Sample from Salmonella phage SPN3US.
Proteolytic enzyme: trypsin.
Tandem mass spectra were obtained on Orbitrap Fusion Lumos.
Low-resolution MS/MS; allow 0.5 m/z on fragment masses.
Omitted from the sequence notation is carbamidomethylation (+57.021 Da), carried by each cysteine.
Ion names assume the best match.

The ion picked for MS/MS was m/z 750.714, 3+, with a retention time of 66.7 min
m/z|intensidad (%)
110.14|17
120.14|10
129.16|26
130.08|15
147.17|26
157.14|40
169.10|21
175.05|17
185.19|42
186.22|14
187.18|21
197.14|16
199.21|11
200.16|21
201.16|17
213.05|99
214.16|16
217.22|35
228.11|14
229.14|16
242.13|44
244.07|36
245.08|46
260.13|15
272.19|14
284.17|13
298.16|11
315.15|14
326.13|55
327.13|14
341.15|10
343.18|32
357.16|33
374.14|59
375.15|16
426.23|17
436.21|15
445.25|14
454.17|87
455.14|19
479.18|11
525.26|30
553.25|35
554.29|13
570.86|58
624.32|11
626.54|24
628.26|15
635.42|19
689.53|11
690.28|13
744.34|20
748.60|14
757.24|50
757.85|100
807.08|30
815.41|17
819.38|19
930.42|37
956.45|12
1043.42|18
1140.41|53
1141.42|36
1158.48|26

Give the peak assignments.
| m/z | ion |
|---|---|
| 110.14 | imm(H) |
| 120.14 | imm(F) |
| 129.16 | y1-H2O |
| 147.17 | y1 |
| 157.14 | a2 |
| 185.19 | b2 |
| 242.13 | y2-H2O |
| 260.13 | y2 |
| 374.14 | y3 |
| 375.15 | y3 13C |
| 445.25 | y4 |
| 570.86 | y10^2 |
| 635.42 | y11^2 |
| 689.53 | y18^3 |
| 690.28 | y6 |
| 757.85 | y13^2 |
| 807.08 | y14^2 |
| 819.38 | y7 |
| 956.45 | y8 |
| 1043.42 | y9 |
| 1140.41 | y10 |
| 1141.42 | y10 13C |

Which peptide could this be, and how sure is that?
IAPDLQVPFEPSHENMANLK
Assignment confidence: 99%

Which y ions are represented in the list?
y1, y2, y3, y4, y6, y7, y8, y9, y10, y11, y13, y14 and y18.